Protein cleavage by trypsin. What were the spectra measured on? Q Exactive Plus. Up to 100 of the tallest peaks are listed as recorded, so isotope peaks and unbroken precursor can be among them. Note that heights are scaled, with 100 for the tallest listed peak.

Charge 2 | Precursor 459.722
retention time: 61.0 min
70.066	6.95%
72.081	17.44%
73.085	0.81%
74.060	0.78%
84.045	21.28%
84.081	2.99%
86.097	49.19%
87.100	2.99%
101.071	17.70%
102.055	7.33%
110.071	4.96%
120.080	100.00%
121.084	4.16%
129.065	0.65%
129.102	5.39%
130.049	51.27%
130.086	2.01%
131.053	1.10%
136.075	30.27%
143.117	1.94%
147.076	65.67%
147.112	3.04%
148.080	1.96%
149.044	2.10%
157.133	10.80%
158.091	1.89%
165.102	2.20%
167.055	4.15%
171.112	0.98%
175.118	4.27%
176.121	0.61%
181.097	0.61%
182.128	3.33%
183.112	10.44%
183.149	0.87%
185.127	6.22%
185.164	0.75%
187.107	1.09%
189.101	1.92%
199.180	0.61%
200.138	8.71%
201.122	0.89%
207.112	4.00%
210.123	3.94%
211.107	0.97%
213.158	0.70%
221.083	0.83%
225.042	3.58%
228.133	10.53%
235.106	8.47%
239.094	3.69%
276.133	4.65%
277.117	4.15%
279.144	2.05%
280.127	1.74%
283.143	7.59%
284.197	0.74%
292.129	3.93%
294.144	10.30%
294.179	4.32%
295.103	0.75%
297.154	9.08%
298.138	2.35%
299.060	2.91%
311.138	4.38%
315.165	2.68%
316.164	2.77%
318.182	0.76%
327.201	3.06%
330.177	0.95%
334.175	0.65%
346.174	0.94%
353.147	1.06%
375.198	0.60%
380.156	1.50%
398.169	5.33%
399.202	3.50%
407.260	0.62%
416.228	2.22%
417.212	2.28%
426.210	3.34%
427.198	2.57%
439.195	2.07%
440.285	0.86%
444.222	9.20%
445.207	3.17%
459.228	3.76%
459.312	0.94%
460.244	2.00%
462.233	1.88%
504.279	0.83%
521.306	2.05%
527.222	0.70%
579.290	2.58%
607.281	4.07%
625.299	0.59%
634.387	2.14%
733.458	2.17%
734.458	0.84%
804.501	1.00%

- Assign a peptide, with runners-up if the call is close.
  QVSFYFQ, almost certain

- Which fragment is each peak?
  147.076 -> y1, 294.144 -> y2, 228.133 -> b2, 315.165 -> b3, 462.233 -> b4, 625.299 -> b5, 129.065 -> y1-18, 130.049 -> y1-17, 276.133 -> y2-18, 277.117 -> y2-17, 439.195 -> y3-18, 210.123 -> b2-18, 211.107 -> b2-17, 297.154 -> b3-18, 298.138 -> b3-17, 444.222 -> b4-18, 445.207 -> b4-17, 607.281 -> b5-18, 101.071 -> a1, 200.138 -> a2, 187.107 -> VS internal, 207.112 -> SF-28 internal, 235.106 -> SF internal, 283.143 -> FY-28 internal, 311.138 -> FY internal, 316.164 -> VSF-18 internal, 334.175 -> VSF internal, 380.156 -> SFY-18 internal, 398.169 -> SFY internal, 72.081 -> V immonium, 84.045 -> Q-17 immonium, 120.080 -> F immonium, 136.075 -> Y immonium, 73.085 -> V immonium+i, 121.084 -> F immonium+i, 131.053 -> y1-17+i, 148.080 -> y1+i
Looks chimeric with: LAVLNIFK [z=2] - 147.112 -> y1, 185.127 -> b2, 284.197 -> b3, 294.179 -> y2, 521.306 -> y4, 634.387 -> y5, 733.458 -> y6